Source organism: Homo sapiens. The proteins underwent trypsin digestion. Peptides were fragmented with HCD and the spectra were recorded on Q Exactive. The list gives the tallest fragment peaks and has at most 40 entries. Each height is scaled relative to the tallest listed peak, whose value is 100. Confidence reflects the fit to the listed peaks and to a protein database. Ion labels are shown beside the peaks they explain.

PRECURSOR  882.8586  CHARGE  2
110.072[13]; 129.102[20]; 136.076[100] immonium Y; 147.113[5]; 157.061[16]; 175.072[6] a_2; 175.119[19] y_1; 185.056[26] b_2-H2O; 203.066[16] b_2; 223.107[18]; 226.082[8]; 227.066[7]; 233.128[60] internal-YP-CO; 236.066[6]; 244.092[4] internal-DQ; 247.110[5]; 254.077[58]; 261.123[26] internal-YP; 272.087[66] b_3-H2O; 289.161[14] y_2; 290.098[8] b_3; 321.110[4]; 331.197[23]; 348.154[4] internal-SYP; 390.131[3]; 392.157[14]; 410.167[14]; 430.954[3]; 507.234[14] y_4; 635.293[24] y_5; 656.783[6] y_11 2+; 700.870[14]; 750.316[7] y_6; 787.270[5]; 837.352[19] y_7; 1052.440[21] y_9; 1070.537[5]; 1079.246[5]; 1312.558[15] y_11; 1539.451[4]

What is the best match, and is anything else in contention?
DSSYPYSQSDQSMNR [0.99]

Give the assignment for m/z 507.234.
At m/z 507.234: y_4, corresponding to the last 4 residues (SMNR), charge 1+.

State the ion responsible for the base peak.
m/z 136.076 is assigned as immonium Y, that is, the immonium ion of tyrosine.